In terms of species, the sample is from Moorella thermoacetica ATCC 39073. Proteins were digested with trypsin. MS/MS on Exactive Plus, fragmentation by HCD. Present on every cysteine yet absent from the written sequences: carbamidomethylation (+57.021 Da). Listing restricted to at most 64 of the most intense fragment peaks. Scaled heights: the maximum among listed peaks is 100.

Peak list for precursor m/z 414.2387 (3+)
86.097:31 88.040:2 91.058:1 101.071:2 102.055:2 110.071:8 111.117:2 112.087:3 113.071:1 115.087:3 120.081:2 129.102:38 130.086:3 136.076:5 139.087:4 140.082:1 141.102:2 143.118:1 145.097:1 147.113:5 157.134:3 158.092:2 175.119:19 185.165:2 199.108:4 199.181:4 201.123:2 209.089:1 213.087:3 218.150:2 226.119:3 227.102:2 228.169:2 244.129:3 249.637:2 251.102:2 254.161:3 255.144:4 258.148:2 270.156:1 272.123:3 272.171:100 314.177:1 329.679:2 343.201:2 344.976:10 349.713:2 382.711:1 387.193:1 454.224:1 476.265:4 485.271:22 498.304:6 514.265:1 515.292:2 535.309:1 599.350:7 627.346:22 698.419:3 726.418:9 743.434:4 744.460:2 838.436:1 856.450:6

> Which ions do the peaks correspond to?
- y1, 175.119
- y2, 272.171
- y4, 515.292
- y4²⁺, 258.148
- b4, 498.304
- b5, 627.346
- b5²⁺, 314.177
- b6, 726.418
- b8²⁺, 485.271
- y1-NH3, 158.092
- y2-H2O, 254.161
- y2-NH3, 255.144
- y4-NH3²⁺, 249.637
- b8-H2O²⁺, 476.265
- a2, 199.181
- a5, 599.350
- a6, 698.419
- internal DP, 213.087
- internal VK, 228.169
- internal KD, 244.129
- internal IRDE, 514.265
- immonium L/I, 86.097
- immonium D, 88.040
- immonium E, 102.055
- immonium R-NH3, 112.087

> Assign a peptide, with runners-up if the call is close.
IIRDEVKDPR
Probability: 99%
Alternatives: nothing close

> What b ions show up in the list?
b4, b5, b6 and b8.

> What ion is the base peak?
The peak at m/z 272.171 is assigned to y2, which represents the last 2 residues (PR), charge 1+.